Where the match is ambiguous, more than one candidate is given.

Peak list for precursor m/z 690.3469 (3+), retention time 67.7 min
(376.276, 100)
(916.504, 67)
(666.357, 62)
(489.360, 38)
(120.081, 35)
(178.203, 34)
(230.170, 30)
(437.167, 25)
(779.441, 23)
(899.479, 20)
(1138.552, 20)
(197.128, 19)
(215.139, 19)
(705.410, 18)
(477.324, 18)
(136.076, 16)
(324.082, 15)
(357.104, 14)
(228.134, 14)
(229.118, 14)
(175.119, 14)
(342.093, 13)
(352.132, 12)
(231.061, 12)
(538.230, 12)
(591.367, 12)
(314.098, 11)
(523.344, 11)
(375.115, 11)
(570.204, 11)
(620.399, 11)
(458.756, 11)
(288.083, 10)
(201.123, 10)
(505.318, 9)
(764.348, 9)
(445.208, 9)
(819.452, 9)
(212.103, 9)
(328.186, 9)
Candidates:
* M[Oxidation]GFPSNIVDSAAENMIK[TMT6plex] - likely, 70%
Precursor neutral mass: 2068.019 Da
Ion assignments:
* 376.276 = y1 +K[TMT6plex]
* 489.360 = y2 +I
* 620.399 = y3 +M
* 352.132 = b3 +M[Oxidation]GF
* 916.504 = y6-H2O
* 458.756 = y6-H2O^2
* 328.186 = int. IVD
* 120.081 = imm F
* 230.170 = whole tag

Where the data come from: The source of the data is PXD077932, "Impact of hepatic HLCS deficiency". The analysed material came from Mus musculus. Recorded for this sample: run type: fraction series; material: liver; genotype: Hlcs floxed; time: 24 h fasted; tmt mix: eGFP-injected control and iCre-injected Hlcs liver knockout; fraction: 15. Proteolysis: trypsin. Spectra were acquired by HCD fragmentation; the instrument was Orbitrap Fusion Lumos.